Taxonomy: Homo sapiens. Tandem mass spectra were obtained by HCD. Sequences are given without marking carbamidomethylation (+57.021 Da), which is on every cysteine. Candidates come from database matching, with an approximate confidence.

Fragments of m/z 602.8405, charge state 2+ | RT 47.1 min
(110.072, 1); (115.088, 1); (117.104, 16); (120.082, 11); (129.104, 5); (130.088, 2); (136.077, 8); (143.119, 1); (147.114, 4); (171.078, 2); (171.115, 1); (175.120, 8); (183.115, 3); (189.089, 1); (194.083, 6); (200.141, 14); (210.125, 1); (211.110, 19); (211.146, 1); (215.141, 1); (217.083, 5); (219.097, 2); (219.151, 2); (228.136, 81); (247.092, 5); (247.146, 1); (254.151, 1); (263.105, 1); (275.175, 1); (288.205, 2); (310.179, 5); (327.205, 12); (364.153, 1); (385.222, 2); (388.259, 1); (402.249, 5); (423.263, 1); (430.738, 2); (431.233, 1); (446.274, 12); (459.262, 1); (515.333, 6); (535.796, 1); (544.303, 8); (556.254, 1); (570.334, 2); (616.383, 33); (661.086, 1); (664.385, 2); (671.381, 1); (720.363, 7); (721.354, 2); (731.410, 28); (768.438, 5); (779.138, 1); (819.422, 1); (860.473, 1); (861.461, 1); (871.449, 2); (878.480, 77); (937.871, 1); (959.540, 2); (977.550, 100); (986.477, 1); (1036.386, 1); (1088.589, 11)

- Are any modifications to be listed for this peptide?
  No modifications to list.

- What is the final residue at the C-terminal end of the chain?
  Arginine (R)

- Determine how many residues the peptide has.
  Number of residues: 10.

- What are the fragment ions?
  175.120 -> y1+ +R, 288.205 -> y2+ +L, 402.249 -> y3+ +N, 515.333 -> y4+ +I, 616.383 -> y5+ +T, 731.410 -> y6+ +D, 878.480 -> y7+ +F, 977.550 -> y8+ +V, 228.136 -> b2+ +VQ, 327.205 -> b3+ +V, 385.222 -> y3-NH3+, 860.473 -> y7-H2O+, 861.461 -> y7-NH3+, 430.738 -> y7-H2O++, 431.233 -> y7-NH3++, 959.540 -> y8-H2O+, 1088.589 -> y9-NH3+, 544.303 -> y9-H2O++, 210.125 -> b2-H2O+, 211.110 -> b2-NH3+, 310.179 -> b3-NH3+, 200.141 -> a2+, 189.089 -> int(DT-CO), 215.141 -> int(TI), 217.083 -> int(DT), 219.151 -> int(VF-CO), 247.146 -> int(VF), 263.105 -> int(FD), 364.153 -> int(FDT), 120.082 -> immonium F

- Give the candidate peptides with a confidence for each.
  VQVFDTINLR
Confidence: firm
Runners-up: none

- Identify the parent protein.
  WD repeat domain phosphoinositide-interacting protein 2 (WIPI2, Q9Y4P8), residues 184 to 193.